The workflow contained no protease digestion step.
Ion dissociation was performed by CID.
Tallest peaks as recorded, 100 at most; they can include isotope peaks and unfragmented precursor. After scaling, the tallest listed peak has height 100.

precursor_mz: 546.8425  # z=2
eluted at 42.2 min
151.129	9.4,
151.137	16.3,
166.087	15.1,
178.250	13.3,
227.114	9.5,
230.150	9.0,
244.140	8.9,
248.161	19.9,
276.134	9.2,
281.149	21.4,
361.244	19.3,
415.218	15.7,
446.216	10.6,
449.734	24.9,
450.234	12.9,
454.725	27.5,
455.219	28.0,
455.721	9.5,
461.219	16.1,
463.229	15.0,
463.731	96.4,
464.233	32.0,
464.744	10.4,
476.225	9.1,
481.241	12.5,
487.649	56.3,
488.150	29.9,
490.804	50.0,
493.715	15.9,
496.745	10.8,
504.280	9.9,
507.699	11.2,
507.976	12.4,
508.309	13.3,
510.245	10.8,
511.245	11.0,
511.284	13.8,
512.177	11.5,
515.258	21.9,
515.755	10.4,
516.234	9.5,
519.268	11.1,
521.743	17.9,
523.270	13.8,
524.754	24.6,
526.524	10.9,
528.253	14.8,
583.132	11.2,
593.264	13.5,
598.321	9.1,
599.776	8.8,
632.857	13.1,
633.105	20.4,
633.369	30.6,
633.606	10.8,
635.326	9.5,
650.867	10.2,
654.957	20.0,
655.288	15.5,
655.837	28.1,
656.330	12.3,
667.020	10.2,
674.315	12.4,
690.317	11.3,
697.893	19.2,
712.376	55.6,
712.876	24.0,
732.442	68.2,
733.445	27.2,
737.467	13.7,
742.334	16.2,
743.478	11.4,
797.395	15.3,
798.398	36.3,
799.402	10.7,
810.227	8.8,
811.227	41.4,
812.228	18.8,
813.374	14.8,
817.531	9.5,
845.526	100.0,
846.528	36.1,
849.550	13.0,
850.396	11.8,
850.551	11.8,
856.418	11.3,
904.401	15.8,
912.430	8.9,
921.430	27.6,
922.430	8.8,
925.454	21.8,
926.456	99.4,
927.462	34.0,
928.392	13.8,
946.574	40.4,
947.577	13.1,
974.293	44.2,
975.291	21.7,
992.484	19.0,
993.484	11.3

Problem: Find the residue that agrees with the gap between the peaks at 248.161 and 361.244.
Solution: The step is 113.083; leucine or isoleucine (L/I) has residue mass 113.084 and matches it.

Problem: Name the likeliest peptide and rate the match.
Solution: SRYLLVLTK, probability 0.98

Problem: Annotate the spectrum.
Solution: b2-NH3+ (227.114), y2-H2O+ (230.150), b2+ (244.140), y2+ (248.161), y3+ (361.244), b5+ (633.369), b6+ (732.442), b6+ iso1 (733.445), a7+ (817.531), b7+ (845.526), b7+ iso1 (846.528), y7+ (849.550), y7+ iso1 (850.551), b8+ (946.574), b8+ iso1 (947.577)

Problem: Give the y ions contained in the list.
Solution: y2, y3 and y7.